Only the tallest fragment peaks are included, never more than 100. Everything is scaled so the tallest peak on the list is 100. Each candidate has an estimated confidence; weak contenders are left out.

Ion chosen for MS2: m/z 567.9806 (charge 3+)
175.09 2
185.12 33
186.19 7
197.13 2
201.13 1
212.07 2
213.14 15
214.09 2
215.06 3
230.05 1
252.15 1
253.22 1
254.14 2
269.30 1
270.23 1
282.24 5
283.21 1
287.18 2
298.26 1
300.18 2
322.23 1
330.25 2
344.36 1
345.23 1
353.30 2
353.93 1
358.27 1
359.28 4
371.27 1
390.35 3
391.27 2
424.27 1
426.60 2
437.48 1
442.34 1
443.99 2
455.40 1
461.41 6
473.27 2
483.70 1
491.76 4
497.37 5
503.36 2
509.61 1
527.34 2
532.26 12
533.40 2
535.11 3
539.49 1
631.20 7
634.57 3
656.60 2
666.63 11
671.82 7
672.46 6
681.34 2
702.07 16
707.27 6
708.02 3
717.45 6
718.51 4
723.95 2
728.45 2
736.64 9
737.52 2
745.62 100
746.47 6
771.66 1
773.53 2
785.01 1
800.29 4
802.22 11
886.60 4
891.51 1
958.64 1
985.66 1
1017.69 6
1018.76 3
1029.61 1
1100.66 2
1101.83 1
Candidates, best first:
1) VLSAADKSNVK[Carbamidomethyl]AAWGK (very likely)
Calculated monoisotopic mass: 1700.9210 Da
Error: -0.6 ppm
Intensity explained: 66%
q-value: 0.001
Residues the ladder does not order: D6-K7, S8-N9, W14-K16
Peak assignments:
y3	390.35
y4	461.41
y5	532.26
y6	717.45
y6++	359.28
y9	1017.69
y11++	631.20
y12++	666.63
y13++	702.07
y14++	745.62
y15++	802.22
b2	213.14
b9	886.60
y14-H2O++	736.64
b3-H2O	282.24
b4-H2O	353.30
a2	185.12
y5 isotope	533.40
y6 isotope	718.51
y9 isotope	1018.76

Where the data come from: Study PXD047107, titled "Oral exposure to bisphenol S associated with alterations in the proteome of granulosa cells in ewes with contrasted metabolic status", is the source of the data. The sample analysed here came from Ovis aries. Experimental condition: strain: Ile-de-France; material: granulosa cells from preovulatory follicles; fraction: gel band 4. The enzyme used for digestion was trypsin. Instrument: LTQ Orbitrap Velos. Low-resolution MS/MS; allow 0.5 m/z on fragment masses.